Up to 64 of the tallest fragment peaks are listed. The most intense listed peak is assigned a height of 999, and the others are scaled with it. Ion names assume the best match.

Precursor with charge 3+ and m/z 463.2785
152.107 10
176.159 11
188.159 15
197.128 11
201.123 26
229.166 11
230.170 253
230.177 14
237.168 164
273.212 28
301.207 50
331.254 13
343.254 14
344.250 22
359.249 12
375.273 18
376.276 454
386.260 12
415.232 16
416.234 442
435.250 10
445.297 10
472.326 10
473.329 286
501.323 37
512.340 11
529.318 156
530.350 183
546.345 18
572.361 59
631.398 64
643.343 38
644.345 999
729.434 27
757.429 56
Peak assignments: 230.17: cleaved tag | 237.17: y2++ | 273.21: a1 | 301.21: b1 | 359.25: y1-NH3 | 376.28: y1 | 416.23: b2 | 473.33: y2 | 501.32: a3 | 512.34: y3-H2O | 529.32: b3 | 530.35: y3 | 631.40: y4 | 644.35: b4 | 729.43: a5 | 757.43: b5
Possible sequences:
* [TMT6plex]-ADIDLTGPK[TMT6plex] - confident
Mods: a TMT 6/10/11-plex tag on the N-terminus and a TMT 6/10/11-plex tag on K9
Chemical formula: C56[13C]8H108N12[15N]2O19
Precursor error: +0.9 ppm
Matched intensity: 90%
Observed mass: 1386.814 Da
Order not fixed by the main ion series: none

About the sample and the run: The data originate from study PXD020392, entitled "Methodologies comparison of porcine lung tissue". The sample was prepared from Sus scrofa domesticus. The enzyme used for digestion was trypsin. The instrument was Orbitrap Fusion Lumos, and the fragmentation method was HCD.